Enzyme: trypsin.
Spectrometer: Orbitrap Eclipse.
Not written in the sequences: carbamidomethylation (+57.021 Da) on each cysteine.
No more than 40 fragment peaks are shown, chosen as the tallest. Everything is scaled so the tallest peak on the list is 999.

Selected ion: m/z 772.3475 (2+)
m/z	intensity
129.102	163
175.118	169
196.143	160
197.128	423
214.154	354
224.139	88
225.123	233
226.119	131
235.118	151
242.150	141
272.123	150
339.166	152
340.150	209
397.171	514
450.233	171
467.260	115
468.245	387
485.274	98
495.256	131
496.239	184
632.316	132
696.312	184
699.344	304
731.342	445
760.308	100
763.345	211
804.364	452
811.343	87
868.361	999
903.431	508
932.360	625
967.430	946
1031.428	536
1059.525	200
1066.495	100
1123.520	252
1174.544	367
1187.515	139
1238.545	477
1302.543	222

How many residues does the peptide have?
Peptide length = 13 residues.

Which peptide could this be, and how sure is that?
QLDGVVGDM[+15.9949]QM[+15.9949]YR 99%

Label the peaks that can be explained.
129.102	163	unassigned
175.118	169	y1
196.143	160	unassigned
197.128	423	unassigned
214.154	354	a2
224.139	88	b2-H2O
225.123	233	b2-NH3
226.119	131	unassigned
235.118	151	unassigned
242.150	141	b2
272.123	150	internal DGV
339.166	152	b3-H2O
340.150	209	b3-NH3
397.171	514	b4-NH3
450.233	171	unassigned
467.260	115	unassigned
468.245	387	unassigned
485.274	98	unassigned
495.256	131	b5-H2O
496.239	184	b5-NH3
632.316	132	unassigned
696.312	184	y5-CH4SO
699.344	304	unassigned
731.342	445	unassigned
760.308	100	y5
763.345	211	prec-H2O(2+)
804.364	452	unassigned
811.343	87	y6-CH4SO
868.361	999	y7-CH4SO
903.431	508	unassigned
932.360	625	y7
967.430	946	y8-CH4SO
1031.428	536	y8
1059.525	200	unassigned
1066.495	100	y9-CH4SO
1123.520	252	y10-CH4SO
1174.544	367	unassigned
1187.515	139	y10
1238.545	477	y11-CH4SO
1302.543	222	y11